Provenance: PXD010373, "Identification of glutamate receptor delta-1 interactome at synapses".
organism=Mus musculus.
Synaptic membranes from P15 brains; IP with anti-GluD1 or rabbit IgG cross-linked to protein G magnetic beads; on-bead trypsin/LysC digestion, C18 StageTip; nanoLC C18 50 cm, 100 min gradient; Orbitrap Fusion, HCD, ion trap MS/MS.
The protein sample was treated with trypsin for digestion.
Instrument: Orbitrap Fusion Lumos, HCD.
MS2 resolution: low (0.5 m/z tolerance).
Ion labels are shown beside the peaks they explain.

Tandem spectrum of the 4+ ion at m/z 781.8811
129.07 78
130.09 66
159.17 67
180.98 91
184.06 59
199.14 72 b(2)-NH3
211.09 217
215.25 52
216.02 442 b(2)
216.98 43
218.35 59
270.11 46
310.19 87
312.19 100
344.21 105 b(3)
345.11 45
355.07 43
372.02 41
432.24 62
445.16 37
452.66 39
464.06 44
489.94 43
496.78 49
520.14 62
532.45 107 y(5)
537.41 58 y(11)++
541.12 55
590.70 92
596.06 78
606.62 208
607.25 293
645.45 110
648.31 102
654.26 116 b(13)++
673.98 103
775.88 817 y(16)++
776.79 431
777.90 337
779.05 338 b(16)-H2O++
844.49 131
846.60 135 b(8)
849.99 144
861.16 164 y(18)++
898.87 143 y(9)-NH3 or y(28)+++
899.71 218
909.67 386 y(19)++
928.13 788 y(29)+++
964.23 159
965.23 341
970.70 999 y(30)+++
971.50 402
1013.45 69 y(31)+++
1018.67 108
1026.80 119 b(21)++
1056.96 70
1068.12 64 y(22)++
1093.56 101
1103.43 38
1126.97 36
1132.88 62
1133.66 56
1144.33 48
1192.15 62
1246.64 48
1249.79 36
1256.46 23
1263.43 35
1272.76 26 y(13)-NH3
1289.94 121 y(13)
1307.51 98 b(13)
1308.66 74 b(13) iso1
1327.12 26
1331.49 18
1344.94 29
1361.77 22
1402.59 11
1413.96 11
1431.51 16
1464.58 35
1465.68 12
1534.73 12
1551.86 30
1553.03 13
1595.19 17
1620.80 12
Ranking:
  SQQSSARTSGSDDPGLSSSTDSAQALASLGKK (90%)
Calculated monoisotopic mass: 3123.4916 Da
Explained intensity: 48%
Bond coverage: 11 of 31
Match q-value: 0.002
Source protein: EH domain-binding protein 1 (Ehbp1, Q69ZW3)
Measured neutral mass: 3123.495 Da